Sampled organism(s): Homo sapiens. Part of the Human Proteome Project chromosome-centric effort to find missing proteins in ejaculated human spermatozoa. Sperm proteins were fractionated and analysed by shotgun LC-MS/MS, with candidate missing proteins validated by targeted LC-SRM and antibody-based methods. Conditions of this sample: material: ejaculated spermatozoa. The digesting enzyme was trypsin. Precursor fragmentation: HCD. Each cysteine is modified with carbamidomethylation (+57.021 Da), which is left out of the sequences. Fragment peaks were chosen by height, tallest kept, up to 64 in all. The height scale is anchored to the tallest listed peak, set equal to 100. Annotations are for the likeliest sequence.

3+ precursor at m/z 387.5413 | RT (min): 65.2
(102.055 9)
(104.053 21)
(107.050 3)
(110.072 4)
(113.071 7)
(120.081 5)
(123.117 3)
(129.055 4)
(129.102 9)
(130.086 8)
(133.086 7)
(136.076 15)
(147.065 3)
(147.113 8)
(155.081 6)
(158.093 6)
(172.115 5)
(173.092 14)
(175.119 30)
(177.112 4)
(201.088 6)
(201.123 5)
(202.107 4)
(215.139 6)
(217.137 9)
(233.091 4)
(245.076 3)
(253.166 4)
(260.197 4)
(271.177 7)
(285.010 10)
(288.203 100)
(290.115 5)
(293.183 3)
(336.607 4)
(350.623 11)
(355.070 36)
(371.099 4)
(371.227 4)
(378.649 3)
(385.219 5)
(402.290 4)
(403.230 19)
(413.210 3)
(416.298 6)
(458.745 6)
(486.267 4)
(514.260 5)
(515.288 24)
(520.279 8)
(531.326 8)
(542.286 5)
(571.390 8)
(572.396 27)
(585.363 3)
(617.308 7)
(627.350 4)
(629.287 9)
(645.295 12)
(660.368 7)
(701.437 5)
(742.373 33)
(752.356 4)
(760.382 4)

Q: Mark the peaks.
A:
288.203 y2
742.373 y6-H2O
175.119 y1
515.288 y8(2+)
104.053 imm. M
403.230 y3
217.137 a2
102.055 imm. E
271.177 y2-NH3
158.093 y1-NH3
458.745 y7(2+)
514.260 internal LRDE
201.123 b3(2+)
385.219 y3-H2O
760.382 y6
627.350 y5-H2O
245.076 internal DE

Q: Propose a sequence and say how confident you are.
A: MLRDELDLR
Est. probability: 99%

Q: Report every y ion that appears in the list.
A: y1, y2, y3, y6, y7 and y8.

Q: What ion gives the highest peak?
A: At m/z 288.203: y2, corresponding to the last 2 residues (LR), charge 1+.